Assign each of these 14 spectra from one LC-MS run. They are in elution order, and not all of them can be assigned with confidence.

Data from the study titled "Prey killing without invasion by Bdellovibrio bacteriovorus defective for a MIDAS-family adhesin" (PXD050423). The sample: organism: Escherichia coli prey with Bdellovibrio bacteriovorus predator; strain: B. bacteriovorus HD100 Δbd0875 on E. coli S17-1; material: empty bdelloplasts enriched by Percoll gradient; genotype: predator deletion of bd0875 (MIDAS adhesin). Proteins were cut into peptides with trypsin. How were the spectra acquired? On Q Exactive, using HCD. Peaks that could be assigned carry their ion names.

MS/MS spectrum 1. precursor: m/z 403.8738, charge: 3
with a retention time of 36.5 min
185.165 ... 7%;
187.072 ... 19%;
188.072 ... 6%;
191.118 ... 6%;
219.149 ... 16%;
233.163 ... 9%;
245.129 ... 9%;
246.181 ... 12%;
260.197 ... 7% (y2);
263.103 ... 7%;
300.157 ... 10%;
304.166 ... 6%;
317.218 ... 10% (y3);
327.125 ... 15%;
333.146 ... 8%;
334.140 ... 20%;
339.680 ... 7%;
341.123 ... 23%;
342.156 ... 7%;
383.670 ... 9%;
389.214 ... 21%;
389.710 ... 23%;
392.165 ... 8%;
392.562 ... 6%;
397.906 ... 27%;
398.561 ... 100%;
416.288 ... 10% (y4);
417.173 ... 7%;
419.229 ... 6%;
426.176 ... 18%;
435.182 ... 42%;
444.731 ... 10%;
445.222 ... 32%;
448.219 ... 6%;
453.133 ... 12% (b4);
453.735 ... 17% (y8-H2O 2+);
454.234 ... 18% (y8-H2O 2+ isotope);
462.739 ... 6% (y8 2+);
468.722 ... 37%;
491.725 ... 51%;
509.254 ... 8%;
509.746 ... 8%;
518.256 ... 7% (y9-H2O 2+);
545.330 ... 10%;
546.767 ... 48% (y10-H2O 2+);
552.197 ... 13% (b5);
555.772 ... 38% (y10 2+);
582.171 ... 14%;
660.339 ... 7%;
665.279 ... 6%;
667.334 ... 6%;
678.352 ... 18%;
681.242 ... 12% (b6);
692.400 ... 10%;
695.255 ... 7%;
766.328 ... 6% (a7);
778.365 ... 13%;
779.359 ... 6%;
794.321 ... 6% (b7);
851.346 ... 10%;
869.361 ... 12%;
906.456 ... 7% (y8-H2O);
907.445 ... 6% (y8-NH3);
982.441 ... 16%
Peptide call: VGEEVEIVGIK and a calcium ion in place of two protons (+37.947 Da), position not fixed by the fragments
Match confidence: good, 90%
Competing matches: n/a
Observed mass: 1208.600 Da

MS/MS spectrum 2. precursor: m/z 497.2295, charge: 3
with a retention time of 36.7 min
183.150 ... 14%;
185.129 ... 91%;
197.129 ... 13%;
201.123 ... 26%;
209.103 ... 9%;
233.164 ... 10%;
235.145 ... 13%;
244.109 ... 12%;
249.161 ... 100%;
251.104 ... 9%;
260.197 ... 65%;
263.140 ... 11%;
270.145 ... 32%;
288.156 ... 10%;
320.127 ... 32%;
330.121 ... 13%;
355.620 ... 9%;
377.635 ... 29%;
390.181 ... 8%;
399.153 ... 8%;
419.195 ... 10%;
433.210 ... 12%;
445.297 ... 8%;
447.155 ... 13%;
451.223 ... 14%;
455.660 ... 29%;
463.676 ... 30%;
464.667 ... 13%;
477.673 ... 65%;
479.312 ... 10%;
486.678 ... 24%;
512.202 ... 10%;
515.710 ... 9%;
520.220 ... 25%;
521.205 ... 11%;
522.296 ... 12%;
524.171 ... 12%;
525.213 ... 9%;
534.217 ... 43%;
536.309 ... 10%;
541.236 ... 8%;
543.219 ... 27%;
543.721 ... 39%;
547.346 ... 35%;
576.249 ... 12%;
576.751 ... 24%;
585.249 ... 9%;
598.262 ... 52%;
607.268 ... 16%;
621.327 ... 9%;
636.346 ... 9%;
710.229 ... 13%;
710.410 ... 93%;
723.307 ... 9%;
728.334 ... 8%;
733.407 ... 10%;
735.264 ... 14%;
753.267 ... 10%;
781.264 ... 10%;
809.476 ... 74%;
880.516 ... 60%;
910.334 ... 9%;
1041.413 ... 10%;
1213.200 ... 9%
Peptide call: none found
Observed mass: 1488.667 Da

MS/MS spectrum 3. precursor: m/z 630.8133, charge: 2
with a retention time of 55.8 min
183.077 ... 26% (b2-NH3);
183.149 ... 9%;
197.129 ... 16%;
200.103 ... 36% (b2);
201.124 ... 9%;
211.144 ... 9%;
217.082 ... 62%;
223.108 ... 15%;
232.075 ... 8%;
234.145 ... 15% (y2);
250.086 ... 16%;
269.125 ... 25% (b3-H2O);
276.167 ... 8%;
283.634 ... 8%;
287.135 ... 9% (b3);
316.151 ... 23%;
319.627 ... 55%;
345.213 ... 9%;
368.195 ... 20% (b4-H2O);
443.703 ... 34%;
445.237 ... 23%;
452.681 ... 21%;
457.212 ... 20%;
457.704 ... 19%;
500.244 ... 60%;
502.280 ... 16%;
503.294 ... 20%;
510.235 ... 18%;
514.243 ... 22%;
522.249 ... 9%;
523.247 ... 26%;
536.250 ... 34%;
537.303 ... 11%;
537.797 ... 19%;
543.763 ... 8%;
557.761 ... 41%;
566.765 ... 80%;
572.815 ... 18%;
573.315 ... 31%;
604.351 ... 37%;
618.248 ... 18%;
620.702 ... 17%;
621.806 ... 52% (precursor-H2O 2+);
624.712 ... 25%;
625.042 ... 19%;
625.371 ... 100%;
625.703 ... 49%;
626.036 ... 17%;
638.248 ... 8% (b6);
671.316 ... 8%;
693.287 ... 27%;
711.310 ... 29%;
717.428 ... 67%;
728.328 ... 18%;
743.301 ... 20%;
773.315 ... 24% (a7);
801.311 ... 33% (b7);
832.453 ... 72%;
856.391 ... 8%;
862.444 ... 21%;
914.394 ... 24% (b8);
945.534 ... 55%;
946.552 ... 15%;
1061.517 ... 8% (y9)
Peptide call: AQSVVDYLISK, carrying a calcium ion in place of two protons (+37.947 Da) at an undetermined site
Match confidence: good, 90%
Competing matches: n/a
Observed mass: 1259.612 Da

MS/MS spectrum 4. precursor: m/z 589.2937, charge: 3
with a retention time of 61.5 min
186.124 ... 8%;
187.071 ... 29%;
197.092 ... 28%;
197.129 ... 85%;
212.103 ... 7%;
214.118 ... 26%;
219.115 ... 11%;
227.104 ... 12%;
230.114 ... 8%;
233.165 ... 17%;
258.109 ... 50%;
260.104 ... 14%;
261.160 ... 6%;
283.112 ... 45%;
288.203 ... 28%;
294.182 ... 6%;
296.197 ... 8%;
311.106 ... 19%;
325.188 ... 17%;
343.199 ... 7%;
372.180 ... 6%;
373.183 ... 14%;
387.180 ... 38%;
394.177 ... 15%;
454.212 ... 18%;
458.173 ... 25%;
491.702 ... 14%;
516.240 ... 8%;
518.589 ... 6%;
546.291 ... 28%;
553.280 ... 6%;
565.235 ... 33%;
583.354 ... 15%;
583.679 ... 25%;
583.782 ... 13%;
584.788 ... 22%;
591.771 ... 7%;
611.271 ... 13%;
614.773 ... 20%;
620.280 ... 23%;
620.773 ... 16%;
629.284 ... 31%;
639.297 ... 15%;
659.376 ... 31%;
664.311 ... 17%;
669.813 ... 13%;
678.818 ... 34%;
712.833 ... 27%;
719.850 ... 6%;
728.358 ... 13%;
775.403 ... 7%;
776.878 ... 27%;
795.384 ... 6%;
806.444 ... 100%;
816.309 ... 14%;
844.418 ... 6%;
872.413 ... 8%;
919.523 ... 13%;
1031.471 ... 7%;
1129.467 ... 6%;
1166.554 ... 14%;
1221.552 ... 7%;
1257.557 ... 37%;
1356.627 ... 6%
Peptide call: unknown
Observed mass: 1764.859 Da

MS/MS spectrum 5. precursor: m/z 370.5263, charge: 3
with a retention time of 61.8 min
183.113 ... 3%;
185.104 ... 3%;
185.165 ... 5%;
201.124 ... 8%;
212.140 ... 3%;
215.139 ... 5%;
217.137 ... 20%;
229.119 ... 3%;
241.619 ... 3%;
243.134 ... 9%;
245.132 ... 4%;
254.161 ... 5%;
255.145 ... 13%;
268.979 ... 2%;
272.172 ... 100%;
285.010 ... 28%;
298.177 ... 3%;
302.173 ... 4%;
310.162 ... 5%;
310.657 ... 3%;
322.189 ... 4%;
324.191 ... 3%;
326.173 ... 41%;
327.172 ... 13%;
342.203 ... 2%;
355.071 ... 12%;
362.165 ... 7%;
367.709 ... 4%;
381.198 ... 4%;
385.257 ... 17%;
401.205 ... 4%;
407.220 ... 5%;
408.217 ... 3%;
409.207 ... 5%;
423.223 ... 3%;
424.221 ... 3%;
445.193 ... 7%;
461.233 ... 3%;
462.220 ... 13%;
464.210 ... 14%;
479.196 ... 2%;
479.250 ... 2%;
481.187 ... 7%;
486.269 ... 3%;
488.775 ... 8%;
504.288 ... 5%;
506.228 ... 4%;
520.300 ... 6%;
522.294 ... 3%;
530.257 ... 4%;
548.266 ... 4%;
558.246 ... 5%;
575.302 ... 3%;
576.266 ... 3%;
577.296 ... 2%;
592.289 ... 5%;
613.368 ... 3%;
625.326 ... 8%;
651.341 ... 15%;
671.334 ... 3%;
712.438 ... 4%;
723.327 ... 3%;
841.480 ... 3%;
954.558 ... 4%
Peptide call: no peptide assigned
Observed mass: 1108.557 Da

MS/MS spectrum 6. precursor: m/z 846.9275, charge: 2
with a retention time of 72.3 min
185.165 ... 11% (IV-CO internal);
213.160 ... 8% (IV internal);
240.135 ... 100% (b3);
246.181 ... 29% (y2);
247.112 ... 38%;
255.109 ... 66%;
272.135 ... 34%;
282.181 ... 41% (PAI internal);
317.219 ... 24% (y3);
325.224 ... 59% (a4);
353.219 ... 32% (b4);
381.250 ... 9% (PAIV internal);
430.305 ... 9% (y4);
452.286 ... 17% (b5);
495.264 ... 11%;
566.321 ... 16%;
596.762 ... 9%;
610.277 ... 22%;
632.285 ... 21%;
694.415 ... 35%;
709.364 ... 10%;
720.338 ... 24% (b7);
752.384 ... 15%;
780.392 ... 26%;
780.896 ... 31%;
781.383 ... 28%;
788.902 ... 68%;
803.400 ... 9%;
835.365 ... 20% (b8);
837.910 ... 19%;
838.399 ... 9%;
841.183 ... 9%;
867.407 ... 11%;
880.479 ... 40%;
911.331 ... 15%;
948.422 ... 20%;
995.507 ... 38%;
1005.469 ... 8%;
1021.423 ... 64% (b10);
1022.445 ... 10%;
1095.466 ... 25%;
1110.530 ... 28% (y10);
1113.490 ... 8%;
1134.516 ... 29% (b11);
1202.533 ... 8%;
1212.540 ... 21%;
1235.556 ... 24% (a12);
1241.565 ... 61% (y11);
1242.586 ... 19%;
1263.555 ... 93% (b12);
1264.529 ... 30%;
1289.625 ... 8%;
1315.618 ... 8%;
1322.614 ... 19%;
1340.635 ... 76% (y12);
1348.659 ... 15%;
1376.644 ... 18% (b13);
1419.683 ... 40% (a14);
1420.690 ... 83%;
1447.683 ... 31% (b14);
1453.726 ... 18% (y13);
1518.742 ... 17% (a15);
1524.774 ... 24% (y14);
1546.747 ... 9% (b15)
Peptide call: APAIVMDDADLELAVK with a sodium ion in place of a proton (+21.982 Da) (unlocalised)
Match confidence: tentative, 55%
Competing matches: PAAIVMDDADLELAVK, carrying a sodium ion in place of a proton (+21.982 Da) at an undetermined site (speculative, 35%)
Observed mass: 1691.840 Da

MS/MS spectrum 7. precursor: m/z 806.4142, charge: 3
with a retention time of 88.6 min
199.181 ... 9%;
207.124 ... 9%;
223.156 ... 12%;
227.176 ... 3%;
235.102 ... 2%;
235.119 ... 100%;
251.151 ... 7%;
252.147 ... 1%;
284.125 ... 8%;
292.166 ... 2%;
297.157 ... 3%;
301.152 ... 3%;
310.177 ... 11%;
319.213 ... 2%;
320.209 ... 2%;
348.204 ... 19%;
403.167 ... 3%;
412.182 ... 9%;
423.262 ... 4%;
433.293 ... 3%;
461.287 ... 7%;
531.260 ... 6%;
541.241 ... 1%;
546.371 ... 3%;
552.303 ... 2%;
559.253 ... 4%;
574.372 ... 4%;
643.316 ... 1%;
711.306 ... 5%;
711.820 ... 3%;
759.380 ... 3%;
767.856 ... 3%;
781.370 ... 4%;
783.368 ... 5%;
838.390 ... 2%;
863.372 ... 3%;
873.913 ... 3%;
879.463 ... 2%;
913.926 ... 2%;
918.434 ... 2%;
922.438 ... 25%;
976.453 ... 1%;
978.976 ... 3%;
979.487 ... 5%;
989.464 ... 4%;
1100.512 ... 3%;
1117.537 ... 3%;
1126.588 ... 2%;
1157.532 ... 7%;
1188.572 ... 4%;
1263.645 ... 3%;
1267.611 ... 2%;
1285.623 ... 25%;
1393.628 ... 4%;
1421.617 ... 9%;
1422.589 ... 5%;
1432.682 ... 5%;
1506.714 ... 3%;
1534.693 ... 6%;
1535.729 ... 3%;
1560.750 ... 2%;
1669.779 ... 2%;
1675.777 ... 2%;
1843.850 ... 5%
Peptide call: no peptide assigned
Observed mass: 2416.221 Da

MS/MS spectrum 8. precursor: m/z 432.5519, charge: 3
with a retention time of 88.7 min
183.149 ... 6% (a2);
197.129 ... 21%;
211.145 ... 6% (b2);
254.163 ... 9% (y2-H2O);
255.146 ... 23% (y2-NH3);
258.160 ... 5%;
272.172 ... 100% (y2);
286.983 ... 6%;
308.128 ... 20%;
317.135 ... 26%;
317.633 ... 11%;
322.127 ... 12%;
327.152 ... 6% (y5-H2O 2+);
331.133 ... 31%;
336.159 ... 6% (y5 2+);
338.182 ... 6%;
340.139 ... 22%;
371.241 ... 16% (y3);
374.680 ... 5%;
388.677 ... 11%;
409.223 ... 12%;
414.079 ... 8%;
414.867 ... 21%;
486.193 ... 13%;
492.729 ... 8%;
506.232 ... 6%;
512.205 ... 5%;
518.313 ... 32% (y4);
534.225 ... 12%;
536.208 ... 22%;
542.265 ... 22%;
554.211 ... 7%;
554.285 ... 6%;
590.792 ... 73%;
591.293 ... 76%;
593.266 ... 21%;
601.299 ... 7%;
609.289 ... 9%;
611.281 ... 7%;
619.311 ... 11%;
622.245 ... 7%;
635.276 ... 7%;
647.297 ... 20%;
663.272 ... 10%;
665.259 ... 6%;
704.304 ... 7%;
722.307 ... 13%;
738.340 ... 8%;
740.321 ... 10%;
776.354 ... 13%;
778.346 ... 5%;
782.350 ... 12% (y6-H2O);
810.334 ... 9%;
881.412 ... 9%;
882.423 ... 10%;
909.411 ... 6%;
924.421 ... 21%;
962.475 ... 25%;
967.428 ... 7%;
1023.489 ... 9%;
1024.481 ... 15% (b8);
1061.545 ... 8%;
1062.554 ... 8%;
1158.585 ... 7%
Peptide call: IPVWEEFVPR with an aluminium ion in place of three protons (+23.958 Da); the site is not settled
Match confidence: good, 90%
Competing matches: n/a
Observed mass: 1294.634 Da

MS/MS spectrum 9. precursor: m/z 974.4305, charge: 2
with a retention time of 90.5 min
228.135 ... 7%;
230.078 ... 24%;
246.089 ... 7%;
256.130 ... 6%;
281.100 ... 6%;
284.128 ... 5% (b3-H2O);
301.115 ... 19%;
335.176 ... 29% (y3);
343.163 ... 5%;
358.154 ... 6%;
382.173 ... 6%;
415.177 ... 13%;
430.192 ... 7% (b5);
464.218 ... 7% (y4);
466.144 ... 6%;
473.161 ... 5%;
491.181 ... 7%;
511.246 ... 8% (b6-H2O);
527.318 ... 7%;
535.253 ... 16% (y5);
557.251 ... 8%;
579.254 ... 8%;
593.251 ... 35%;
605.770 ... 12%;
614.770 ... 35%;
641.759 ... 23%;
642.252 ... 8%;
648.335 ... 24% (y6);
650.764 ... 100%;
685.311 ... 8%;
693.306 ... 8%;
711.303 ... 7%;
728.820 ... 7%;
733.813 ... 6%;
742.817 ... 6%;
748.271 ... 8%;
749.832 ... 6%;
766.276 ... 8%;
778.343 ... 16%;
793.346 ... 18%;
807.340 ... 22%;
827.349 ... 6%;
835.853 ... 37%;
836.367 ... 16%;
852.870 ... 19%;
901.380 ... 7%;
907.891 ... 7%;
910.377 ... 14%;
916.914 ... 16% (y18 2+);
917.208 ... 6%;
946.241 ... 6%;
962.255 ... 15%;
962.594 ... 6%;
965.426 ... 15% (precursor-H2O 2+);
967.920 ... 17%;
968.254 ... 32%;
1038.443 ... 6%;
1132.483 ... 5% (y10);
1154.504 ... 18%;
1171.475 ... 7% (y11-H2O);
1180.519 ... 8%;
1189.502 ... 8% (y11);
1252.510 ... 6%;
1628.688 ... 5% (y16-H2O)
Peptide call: DSVGAVVMGPYADLAEGMK with a calcium ion in place of two protons (+37.947 Da) (unlocalised)
Match confidence: tentative, 40%
Competing matches: n/a
Observed mass: 1946.846 Da

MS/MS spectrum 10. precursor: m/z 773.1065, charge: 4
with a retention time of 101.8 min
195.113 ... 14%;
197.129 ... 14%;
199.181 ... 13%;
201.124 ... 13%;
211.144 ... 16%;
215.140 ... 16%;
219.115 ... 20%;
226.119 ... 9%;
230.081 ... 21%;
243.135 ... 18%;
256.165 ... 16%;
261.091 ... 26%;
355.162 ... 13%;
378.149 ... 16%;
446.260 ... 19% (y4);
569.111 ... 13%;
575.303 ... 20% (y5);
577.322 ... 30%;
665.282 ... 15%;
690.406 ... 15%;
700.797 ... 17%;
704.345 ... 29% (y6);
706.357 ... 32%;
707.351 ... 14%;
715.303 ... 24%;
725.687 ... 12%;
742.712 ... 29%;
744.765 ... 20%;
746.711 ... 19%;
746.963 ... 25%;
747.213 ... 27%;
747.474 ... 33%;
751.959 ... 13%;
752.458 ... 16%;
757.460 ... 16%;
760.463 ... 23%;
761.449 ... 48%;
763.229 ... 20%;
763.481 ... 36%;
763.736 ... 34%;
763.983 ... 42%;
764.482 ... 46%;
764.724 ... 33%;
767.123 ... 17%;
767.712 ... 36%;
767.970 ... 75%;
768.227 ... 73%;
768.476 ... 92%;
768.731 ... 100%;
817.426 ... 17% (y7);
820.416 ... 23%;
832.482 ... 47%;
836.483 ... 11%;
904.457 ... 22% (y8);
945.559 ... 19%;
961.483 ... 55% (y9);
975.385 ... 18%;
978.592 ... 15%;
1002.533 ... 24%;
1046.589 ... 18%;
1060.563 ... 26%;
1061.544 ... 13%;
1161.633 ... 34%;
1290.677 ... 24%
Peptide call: GIMEGEYDHLPEQAFYM[Oxidation]VGSIEEAVEK isolated at M+2
Match confidence: tentative, 45%
Competing matches: GIM[Oxidation]EGEYDHLPEQAFYMVGSIEEAVEK isolated at M+2 (tentative, 40%)
Observed mass: 3088.397 Da (M+2 peak)

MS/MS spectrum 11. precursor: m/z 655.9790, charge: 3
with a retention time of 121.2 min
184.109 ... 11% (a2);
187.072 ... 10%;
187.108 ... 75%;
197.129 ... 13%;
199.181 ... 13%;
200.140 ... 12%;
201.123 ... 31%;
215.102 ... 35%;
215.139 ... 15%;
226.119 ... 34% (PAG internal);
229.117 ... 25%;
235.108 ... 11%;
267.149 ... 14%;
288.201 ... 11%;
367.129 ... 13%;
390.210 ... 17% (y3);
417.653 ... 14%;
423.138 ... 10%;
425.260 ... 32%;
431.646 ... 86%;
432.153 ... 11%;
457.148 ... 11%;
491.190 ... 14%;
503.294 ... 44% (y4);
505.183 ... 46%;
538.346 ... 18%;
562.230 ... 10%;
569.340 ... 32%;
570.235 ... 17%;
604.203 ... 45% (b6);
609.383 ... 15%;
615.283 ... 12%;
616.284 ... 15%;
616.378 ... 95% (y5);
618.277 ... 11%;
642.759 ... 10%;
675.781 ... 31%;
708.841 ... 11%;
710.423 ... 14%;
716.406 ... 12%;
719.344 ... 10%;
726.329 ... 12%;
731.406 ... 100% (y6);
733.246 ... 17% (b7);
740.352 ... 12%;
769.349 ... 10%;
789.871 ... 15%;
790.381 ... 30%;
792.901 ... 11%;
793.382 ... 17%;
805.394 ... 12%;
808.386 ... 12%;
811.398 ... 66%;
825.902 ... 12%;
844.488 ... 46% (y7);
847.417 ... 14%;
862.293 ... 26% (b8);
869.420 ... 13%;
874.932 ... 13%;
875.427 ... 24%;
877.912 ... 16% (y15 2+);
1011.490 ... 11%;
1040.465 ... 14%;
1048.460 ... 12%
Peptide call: NPPAGEEEFLLDLLTNR + a calcium ion in place of two protons (+37.947 Da) (site open)
Match confidence: good, 90%
Competing matches: n/a
Observed mass: 1964.915 Da

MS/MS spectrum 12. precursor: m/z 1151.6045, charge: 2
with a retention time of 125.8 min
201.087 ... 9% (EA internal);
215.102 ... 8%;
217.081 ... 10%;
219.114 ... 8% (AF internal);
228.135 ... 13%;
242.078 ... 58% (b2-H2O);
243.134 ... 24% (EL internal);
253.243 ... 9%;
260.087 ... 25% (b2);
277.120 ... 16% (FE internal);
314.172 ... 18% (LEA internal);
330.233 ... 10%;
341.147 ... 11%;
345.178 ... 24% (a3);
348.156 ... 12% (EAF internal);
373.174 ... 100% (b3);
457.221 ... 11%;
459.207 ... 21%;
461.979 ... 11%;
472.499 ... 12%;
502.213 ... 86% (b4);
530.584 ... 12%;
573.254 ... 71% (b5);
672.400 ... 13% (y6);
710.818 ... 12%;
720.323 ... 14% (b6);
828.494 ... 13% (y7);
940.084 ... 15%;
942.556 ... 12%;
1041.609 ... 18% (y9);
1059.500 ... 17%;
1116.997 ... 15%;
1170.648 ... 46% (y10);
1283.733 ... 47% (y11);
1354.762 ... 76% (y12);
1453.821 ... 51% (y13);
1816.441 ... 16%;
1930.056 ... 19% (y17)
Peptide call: [Carbamyl]-SELEAFEVALENVRPTVEVK
Match confidence: good, 90%
Competing matches: n/a
Calculated monoisotopic mass: 2301.1852 Da
Observed mass: 2301.194 Da

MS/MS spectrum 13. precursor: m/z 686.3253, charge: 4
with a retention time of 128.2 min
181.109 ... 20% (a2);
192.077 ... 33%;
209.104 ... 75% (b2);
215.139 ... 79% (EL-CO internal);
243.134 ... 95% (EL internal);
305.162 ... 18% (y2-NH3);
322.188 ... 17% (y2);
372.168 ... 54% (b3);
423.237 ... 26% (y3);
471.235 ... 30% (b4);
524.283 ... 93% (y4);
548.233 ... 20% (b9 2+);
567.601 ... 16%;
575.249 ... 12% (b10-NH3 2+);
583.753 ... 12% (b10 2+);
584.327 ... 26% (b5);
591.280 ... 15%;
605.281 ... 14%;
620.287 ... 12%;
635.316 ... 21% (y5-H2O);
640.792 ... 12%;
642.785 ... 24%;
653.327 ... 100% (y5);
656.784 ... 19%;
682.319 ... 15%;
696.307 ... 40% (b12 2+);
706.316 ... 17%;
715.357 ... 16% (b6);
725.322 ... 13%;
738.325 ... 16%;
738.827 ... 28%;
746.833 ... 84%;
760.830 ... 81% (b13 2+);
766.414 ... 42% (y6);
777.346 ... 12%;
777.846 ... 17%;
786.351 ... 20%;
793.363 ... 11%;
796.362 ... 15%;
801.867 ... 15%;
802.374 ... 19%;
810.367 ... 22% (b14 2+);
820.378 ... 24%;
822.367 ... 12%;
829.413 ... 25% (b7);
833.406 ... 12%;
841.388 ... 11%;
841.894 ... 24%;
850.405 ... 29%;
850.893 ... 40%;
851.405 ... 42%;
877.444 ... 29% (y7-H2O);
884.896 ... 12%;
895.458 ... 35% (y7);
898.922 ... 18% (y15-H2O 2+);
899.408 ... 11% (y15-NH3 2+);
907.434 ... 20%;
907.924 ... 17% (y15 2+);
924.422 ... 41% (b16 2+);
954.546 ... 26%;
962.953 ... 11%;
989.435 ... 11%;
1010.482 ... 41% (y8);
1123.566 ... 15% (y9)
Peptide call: AHYVLMNVEAPQEVIDELETTFR plus a calcium ion in place of two protons (+37.947 Da), site not determined
Match confidence: good, 90%
Competing matches: n/a
Observed mass: 2741.272 Da

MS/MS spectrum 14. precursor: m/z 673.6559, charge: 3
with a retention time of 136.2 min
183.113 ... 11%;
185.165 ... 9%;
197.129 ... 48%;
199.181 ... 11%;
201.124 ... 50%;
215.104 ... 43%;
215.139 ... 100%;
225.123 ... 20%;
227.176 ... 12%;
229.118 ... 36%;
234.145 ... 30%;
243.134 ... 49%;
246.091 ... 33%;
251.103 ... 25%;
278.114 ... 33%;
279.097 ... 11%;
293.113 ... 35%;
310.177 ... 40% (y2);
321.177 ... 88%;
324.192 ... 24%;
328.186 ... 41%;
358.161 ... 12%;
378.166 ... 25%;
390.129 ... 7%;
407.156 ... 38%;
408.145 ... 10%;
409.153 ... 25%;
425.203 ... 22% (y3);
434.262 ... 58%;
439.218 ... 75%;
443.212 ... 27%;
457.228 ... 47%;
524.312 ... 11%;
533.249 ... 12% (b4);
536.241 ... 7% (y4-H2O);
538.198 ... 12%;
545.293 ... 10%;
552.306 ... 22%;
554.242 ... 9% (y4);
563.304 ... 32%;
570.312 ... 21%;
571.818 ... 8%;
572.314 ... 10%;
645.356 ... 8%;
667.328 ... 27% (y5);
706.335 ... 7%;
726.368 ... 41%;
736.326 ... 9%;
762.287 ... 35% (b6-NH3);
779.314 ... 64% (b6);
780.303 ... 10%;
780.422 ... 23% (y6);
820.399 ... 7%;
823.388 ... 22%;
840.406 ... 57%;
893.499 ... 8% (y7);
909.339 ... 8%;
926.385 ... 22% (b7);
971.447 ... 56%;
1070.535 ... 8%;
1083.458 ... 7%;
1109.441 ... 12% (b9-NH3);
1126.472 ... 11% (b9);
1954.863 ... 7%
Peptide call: [Carbamyl]-RGFEMDFAELLLEDYK
Match confidence: fair, 70%
Competing matches: n/a
Observed mass: 2017.946 Da